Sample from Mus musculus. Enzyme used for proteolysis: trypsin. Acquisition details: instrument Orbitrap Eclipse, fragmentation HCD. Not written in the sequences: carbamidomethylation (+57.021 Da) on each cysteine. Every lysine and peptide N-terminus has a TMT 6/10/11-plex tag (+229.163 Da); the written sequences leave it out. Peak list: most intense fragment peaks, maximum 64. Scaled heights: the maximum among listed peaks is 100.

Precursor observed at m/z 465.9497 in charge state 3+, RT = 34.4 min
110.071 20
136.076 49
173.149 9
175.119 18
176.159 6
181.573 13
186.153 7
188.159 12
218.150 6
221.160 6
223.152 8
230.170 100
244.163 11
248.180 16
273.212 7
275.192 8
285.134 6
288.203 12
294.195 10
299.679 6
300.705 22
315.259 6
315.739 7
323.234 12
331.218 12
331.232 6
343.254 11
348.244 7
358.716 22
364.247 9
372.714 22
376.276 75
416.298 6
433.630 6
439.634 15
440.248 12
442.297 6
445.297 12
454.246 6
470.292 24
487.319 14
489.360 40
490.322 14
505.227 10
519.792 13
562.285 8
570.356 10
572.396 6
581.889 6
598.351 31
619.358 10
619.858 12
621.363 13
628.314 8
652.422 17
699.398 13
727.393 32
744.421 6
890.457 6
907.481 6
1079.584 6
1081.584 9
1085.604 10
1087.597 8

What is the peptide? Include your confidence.
TRQEYLK
Probability: 0.95

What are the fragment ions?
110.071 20 none
136.076 49 Y immonium
173.149 9 none
175.119 18 none
176.159 6 none
181.573 13 none
186.153 7 none
188.159 12 none
218.150 6 none
221.160 6 none
223.152 8 none
230.170 100 cleaved tag
244.163 11 b2++
248.180 16 none
273.212 7 none
275.192 8 none
285.134 6 none
288.203 12 none
294.195 10 none
299.679 6 b3-NH3++
300.705 22 none
315.259 6 none
315.739 7 none
323.234 12 none
331.218 12 b1+
331.232 6 none
343.254 11 none
348.244 7 none
358.716 22 none
364.247 9 none
372.714 22 b4++
376.276 75 y1+
416.298 6 none
433.630 6 none
439.634 15 none
440.248 12 none
442.297 6 none
445.297 12 none
454.246 6 b5++
470.292 24 b2-NH3+
487.319 14 b2+
489.360 40 y2+
490.322 14 none
505.227 10 none
519.792 13 none
562.285 8 none
570.356 10 none
572.396 6 none
581.889 6 none
598.351 31 b3-NH3+
619.358 10 none
619.858 12 none
621.363 13 none
628.314 8 none
652.422 17 y3+
699.398 13 none
727.393 32 b4-NH3+
744.421 6 b4+
890.457 6 b5-NH3+
907.481 6 b5+
1079.584 6 none
1081.584 9 none
1085.604 10 none
1087.597 8 none